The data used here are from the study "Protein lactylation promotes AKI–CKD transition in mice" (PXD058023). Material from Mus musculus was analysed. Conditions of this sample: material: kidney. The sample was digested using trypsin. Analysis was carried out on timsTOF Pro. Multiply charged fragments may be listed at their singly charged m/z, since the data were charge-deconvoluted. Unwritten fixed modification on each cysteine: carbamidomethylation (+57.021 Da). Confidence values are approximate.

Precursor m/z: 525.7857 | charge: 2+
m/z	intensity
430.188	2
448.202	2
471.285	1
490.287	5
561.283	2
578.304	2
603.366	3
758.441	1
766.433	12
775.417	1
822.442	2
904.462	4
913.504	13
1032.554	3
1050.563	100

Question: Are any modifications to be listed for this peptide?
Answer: Yes: hydroxyisobutyrylation on K5.

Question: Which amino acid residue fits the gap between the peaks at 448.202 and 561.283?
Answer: With a residue mass of 113.084, leucine or isoleucine (L/I) matches the gap of 113.081.

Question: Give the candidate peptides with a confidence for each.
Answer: HFYIK[hydroxyisobutyryl]EK [0.90]

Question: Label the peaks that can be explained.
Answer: 490.287 is y3, 603.366 is y4, 766.433 is y5, 913.504 is y6, 448.202 is b3, 561.283 is b4, 775.417 is b5, 904.462 is b6, 430.188 is b3-H2O, 1050.563 is parent

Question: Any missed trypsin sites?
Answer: No missed cleavages.

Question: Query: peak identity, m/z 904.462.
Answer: m/z 904.462 is identified as b6, representing the first 6 residues (HFYIKE), charge 1+.

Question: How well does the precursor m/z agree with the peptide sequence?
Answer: Computed m/z 525.7846, giving +2.2 ppm error.

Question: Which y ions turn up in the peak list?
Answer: y3, y4, y5 and y6.